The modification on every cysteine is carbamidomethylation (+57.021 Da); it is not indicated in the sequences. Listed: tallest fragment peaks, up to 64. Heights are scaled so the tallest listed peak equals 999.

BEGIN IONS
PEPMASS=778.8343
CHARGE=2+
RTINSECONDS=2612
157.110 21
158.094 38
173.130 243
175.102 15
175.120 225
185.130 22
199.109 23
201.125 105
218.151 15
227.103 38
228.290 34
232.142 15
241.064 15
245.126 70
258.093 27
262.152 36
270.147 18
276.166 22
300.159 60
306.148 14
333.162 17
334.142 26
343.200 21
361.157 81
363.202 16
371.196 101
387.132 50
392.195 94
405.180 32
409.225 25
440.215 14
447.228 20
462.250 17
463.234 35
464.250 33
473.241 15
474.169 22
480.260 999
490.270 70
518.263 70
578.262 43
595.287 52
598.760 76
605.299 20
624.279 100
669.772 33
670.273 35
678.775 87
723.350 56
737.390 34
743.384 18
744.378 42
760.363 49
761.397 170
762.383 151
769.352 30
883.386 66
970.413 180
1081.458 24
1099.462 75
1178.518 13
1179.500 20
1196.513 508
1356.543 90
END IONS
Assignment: TVCPESCVCSTTR (0.99)
Mods: only the fixed ones | Chemical formula: C59H101N19O24S3 | Calculated monoisotopic mass: 1555.6429 Da | Mass error: +7.2 ppm | Bonds covered: 10 of 12 | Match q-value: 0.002 | Taxon: Bombyx mori | Precursor neutral mass: 1555.654 Da
Explained peaks: [(175.120, "y1"), (276.166, "y2"), (464.250, "y4"), (624.279, "y5"), (723.350, "y6"), (883.386, "y7"), (970.413, "y8"), (1099.462, "y9"), (1196.513, "y10"), (598.760, "y10²⁺"), (1356.543, "y11"), (678.775, "y11²⁺"), (201.125, "b2"), (361.157, "b3"), (157.110, "y1-H2O"), (158.094, "y1-NH3"), (669.772, "y11-H2O²⁺"), (173.130, "a2"), (333.162, "a3"), (199.109, "internal PE-CO"), (227.103, "internal PE"), (258.093, "internal CP"), (474.169, "internal CPES"), (670.273, "y11-H2O²⁺ iso1")]

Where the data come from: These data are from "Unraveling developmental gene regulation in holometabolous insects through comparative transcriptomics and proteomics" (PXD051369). This one is from Bombyx mori. Conditions of this sample: material: whole animal; time: egg, freshly laid (white); stage: egg. Digestion: trypsin. Tandem mass spectra were obtained on Orbitrap Exploris 480 by means of HCD fragmentation.